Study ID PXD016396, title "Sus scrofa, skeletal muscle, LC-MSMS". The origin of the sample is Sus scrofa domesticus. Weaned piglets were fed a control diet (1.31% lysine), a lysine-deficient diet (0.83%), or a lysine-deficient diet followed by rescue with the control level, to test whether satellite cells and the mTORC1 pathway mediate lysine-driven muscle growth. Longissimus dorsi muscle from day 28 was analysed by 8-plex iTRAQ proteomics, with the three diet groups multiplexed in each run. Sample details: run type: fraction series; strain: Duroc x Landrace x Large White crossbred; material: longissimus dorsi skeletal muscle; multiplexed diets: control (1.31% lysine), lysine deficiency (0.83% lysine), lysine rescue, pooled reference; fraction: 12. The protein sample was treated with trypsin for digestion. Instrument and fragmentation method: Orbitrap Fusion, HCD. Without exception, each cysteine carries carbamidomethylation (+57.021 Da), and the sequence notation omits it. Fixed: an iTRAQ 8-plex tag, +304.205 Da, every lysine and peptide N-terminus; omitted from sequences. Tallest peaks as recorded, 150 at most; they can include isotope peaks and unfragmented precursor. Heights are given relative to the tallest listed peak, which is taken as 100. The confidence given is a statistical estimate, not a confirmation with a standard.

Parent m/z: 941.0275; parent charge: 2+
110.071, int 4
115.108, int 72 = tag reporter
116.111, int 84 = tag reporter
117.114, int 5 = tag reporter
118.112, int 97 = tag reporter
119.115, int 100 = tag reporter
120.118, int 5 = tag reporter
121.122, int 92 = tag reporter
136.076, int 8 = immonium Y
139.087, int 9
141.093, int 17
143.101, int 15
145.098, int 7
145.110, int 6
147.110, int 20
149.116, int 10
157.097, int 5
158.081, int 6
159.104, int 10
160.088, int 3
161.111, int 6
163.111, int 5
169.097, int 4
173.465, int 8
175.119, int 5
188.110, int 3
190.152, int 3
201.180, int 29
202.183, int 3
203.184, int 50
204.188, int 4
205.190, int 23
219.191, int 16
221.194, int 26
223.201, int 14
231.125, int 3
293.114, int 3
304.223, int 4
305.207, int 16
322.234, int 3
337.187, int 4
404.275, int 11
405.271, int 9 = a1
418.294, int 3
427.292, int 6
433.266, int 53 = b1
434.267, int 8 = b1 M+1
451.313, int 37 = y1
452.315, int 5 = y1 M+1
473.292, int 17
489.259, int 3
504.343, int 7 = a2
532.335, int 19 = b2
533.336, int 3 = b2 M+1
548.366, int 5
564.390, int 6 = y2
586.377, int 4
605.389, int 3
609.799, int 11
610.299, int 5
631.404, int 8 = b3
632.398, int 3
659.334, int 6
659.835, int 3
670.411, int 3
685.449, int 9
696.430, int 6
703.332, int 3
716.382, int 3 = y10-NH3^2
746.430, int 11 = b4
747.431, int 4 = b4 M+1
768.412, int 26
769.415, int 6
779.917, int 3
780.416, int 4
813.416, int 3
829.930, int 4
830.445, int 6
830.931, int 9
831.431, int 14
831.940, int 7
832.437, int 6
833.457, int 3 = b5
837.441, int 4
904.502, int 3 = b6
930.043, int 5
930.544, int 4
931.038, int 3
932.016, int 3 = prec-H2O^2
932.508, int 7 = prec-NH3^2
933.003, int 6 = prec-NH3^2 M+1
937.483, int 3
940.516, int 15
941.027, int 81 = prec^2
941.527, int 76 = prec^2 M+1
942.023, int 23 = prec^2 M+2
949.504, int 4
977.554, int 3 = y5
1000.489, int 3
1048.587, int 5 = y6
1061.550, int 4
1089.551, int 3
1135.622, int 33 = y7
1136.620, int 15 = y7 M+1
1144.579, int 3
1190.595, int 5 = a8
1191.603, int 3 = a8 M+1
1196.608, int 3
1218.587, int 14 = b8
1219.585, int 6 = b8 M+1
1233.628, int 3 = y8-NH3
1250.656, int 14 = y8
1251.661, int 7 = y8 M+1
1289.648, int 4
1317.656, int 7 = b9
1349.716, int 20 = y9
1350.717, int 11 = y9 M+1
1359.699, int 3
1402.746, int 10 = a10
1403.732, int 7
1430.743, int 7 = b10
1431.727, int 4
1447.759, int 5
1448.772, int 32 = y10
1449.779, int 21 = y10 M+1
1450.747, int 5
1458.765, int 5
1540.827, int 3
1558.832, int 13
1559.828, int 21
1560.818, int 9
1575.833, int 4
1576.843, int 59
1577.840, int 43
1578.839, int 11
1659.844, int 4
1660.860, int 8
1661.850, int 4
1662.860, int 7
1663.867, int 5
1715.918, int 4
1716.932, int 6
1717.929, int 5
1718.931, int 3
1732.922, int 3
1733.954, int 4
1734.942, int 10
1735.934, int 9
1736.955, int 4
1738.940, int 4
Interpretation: QVVDSAYEVIK with a sodium ion in place of a proton (+21.982 Da); the site is not settled
Reliability: 0.90
Observed mass: 1880.040 Da